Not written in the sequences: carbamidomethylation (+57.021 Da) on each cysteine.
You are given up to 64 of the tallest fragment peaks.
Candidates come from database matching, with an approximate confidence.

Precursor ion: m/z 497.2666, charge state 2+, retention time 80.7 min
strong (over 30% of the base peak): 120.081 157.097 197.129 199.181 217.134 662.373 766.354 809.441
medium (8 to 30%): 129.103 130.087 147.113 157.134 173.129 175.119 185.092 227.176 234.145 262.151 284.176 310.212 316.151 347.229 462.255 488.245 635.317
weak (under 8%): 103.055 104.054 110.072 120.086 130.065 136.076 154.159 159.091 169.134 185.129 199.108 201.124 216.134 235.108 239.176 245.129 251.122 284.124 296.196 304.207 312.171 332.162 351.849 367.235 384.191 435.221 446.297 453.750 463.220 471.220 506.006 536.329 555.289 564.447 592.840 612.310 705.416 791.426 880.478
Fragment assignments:
147.113: y(1) +K
234.145: y(2) +S
347.229: y(3) +L
462.255: y(4) +D
662.373: y(6) +SL
809.441: y(7) +F
453.750: y(8) 2+ +P
185.092: b(2) +SP
332.162: b(3) +F
129.103: y(1)-H2O
130.087: y(1)-NH3
216.134: y(2)-H2O
791.426: y(7)-H2O
157.097: a(2)
173.129: int. SL-CO
201.124: int. SL
217.134: int. PF-CO
235.108: int. FS
245.129: int. PF
316.151: int. SLD
463.220: int. FSLD
120.081: imm F
Assignment: SPFSLDLSK [secure, 99%]
Chemical formula: C45H72N10O15
Error: +0.8 ppm
Explained intensity: 52%
Cleavages seen: 7 of 8
Cleavage: one end was not made by the enzyme
Order not shown by the fragments: S4-L5

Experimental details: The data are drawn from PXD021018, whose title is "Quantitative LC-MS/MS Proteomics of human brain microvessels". Species sampled: Homo sapiens. Recorded for this sample: material: brain microvessels; extract: tryptic peptides (FASP). Cleavage enzyme: trypsin. Acquired on Q Exactive HF with HCD.